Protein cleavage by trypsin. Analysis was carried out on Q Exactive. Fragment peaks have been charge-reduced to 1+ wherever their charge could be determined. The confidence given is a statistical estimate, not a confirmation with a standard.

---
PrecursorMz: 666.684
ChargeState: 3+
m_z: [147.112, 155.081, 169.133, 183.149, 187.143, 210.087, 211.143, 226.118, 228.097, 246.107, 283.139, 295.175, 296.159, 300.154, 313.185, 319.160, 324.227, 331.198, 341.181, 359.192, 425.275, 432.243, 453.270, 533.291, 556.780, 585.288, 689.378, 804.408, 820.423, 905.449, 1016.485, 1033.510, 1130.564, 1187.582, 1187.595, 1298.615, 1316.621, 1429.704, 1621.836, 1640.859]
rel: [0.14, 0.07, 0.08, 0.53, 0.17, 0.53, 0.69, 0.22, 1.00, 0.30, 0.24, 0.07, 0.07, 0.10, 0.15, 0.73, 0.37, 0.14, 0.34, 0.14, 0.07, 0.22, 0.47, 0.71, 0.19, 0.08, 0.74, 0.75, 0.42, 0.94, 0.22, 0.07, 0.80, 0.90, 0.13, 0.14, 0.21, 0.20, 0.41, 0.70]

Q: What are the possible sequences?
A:
1) GSTLPLLEGPQTDGVTIGDK [very strong, 99%]

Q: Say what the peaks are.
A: b3-H2O (228.097) | y9 (905.449) | y11 (1130.564) | y8 (804.408) | y7 (689.378) | y3 (319.160) | y5 (533.291) | int. LP (211.143) | int. LP-CO (183.149) | int. PLLE (453.270) | y16²⁺ (820.423) | y16-H2O (1621.836) | int. LPL (324.227) | b4-H2O (341.181) | b3 (246.107) | int. GPQ (283.139) | y10-NH3 (1016.485) | y4 (432.243) | int. PQ (226.118) | y13 (1316.621) | y14 (1429.704) | y11-H2O²⁺ (556.780) | a4 (331.198) | y13-H2O (1298.615) | y1 (147.112) | b4 (359.192) | y12 (1187.595) | int. LEG (300.154) | y12-H2O²⁺ (585.288) | y10 (1033.510) | int. TLPL (425.275) | int. GP (155.081)

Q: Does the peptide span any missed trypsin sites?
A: Zero missed sites.

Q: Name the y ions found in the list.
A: y1, y3, y4, y5, y7, y8, y9, y10, y11, y12, y13, y14 and y16.

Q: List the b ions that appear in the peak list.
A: b3 and b4.

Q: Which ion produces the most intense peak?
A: The annotation at m/z 228.097 is b3-H2O, which stands for the first 3 residues (GST), charge 1+ after loss of water.